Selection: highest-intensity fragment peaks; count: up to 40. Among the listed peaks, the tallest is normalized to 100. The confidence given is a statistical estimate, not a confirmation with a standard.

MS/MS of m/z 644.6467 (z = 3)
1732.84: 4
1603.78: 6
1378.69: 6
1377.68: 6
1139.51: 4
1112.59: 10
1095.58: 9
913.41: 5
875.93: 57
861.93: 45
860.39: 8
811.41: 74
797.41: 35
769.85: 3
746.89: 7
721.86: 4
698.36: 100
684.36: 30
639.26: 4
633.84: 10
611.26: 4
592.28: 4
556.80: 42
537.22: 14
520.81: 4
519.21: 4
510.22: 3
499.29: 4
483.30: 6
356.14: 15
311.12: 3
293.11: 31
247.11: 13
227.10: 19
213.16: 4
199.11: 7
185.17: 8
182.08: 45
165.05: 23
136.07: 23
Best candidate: VLNRPGGFRDPGEPEEY - 99%
Modified residues: none
Formula: C85H126N24O28
Calculated mass: 1930.9173 Da
Error: +0.5 ppm
Backbone bonds with an ion: 9 of 16
Protein's organism: Sordaria macrospora
Observed mass: 1930.918 Da
Order taken from the database: V1-L2, N3-R4, P5-R9, P11-G12
Marked peaks:
1732.84: 4 "b16-H2O"
1603.78: 6 "unknown"
1378.69: 6 "b13-NH3"
1377.68: 6 "unknown"
1139.51: 4 "unknown"
1112.59: 10 "b10"
1095.58: 9 "b10-NH3"
913.41: 5 "unknown"
875.93: 57 "b16^2+"
861.93: 45 "unknown"
860.39: 8 "y15^2+"
811.41: 74 "b15^2+"
797.41: 35 "unknown"
769.85: 3 "unknown"
746.89: 7 "b14^2+"
721.86: 4 "unknown"
698.36: 100 "b13^2+"
684.36: 30 "unknown"
639.26: 4 "internal PGEPEE"
633.84: 10 "b12^2+"
611.26: 4 "unknown"
592.28: 4 "unknown"
556.80: 42 "b10^2+"
537.22: 14 "y4"
520.81: 4 "unknown"
519.21: 4 "y4-H2O"
510.22: 3 "internal PGEPE"
499.29: 4 "b9^2+"
483.30: 6 "b4"
356.14: 15 "internal EPE"
311.12: 3 "y2"
293.11: 31 "y2-H2O"
247.11: 13 "unknown"
227.10: 19 "internal EP"
213.16: 4 "b2"
199.11: 7 "internal EP-CO"
185.17: 8 "a2"
182.08: 45 "y1"
165.05: 23 "unknown"
136.07: 23 "unknown"

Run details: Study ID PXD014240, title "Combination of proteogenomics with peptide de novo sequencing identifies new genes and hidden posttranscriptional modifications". The sample is from Sordaria macrospora. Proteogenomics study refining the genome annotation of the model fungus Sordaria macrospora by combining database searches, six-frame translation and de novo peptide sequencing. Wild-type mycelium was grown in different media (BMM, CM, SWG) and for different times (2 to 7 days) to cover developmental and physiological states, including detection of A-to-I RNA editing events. Experimental condition: strain: R19027 (wild type); genotype: wild type; genome: PRJNA391581; material: mycelium; time: 7 days; medium: BMM liquid medium; method: trypsin digestion, pH 8. Proteolysis: trypsin.